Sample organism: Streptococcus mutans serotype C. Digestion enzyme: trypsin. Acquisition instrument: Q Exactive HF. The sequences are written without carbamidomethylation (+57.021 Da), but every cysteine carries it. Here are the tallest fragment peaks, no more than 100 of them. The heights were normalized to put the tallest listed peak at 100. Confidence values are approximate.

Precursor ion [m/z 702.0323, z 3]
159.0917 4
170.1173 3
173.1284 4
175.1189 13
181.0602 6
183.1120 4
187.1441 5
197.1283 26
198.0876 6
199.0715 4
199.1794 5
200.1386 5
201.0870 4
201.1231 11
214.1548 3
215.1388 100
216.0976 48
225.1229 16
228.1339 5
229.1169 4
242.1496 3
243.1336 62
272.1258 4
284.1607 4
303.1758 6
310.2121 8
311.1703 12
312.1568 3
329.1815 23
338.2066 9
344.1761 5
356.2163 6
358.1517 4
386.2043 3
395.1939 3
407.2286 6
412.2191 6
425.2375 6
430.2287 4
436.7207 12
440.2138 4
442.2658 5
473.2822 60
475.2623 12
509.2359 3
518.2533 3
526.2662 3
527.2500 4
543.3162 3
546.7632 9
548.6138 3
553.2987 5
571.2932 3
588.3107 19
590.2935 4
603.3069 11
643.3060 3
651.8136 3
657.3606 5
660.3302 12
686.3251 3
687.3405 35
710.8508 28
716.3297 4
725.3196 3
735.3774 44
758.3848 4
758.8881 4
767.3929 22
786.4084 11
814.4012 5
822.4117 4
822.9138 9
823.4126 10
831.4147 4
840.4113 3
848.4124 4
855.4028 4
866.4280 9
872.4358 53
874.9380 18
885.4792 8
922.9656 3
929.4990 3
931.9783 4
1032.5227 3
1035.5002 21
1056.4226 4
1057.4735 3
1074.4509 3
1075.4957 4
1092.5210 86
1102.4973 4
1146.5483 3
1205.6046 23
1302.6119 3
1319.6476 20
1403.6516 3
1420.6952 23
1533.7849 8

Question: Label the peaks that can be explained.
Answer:
173.1284  int IS-CO
175.1189  y1
183.1120  int IS-H2O
198.0876  int SQ-H2O
200.1386  int NL-CO
201.1231  int IS
214.1548  int QL-CO
215.1388  a2
216.0976  int SQ
225.1229  b2-H2O
228.1339  int NL
242.1496  int QL
243.1336  b2
303.1758  y2
311.1703  int ISQ-H2O
329.1815  int ISQ
338.2066  b3-H2O
356.2163  b3
358.1517  int GYH
386.2043  int TNLG
425.2375  b4-H2O
430.2287  int SQLT
436.7207  y7++
442.2658  int LISQ
473.2822  y4
518.2533  y8++
546.7632  y9++
553.2987  b5-H2O
588.3107  y5
603.3069  y10++
651.8136  y11-NH3++
660.3302  y11++
710.8508  y12++
735.3774  y6
758.3848  y13-H2O++
758.8881  b13++
767.3929  y13++
822.4117  y14-H2O++
822.9138  y14-NH3++
823.4126  y14-NH3++ isotope
831.4147  y14++
855.4028  y7-NH3
866.4280  y15-NH3++
872.4358  y7
874.9380  y15++
922.9656  y16-NH3++
1035.5002  y8
1075.4957  y9-NH3
1092.5210  y9
1205.6046  y10
1302.6119  y11-NH3
1319.6476  y11
1420.6952  y12
1533.7849  y13

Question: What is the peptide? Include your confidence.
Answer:
- ELISQLTNLGYHFDGLQR [99%]

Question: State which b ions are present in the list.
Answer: b2, b3 and b13.